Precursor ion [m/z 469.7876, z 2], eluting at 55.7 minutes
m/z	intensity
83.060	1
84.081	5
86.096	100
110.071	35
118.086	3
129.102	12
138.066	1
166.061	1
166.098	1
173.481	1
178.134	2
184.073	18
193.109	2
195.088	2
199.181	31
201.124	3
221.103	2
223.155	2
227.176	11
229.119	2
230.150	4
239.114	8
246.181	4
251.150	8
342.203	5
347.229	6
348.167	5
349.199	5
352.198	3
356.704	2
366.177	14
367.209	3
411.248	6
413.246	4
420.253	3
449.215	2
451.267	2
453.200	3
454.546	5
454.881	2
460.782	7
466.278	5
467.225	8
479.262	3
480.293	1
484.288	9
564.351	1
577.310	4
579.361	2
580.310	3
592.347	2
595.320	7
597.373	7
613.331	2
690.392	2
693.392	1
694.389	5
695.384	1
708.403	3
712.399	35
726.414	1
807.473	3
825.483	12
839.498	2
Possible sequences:
- LLDLHTKV: 99%
Chemical formula: C43H75N11O12 | Calculated mass: 937.5597 Da | Intensity explained: 80% | Backbone bonds with an ion: 7 of 7 | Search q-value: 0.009 | Order not shown by the fragments: none
Marked peaks: 86.096: Imm-L/I; 110.071: Imm-H; 712.399: y6; 199.181: a2; 366.177: internal DLH; 825.483: y7; 227.176: b2; 484.288: y4; 239.114: internal HT; 251.150: internal LH; 467.225: internal DLHT; 460.782: precursor-H2O++; 597.373: y5; 411.248: b7++; 347.229: y3; 342.203: b3; 694.389: y6-H2O; 349.199: internal HTK-H2O; 84.081: Imm-K-NH3; 466.278: y4-H2O; 246.181: y2; 413.246: y7++; 230.150: internal TK; 118.086: y1; 367.209: internal HTK; 352.198: internal LHT; 201.124: internal LD-CO; 807.473: y7-H2O; 479.262: internal LDLH; 356.704: y6++; 592.347: b5; 579.361: y5-H2O; 223.155: internal LH-CO; 221.103: internal HT-H2O; 229.119: internal LD; 693.392: b6; 564.351: a5; 480.293: internal LHTK

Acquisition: Sample from Homo sapiens. Experimental condition: run type: fraction series; strain: SK-N-MC expressing HLA-A*02:01; material: cells; health: Ewing sarcoma; treatment: interferon gamma; dose: 100 IU/mL; time: 24 h; extract: HLA class I peptides (bb7.2 immunoprecipitation); fraction: 1. No protease was added before measurement. MS2 spectra: HCD, acquired on Orbitrap Fusion.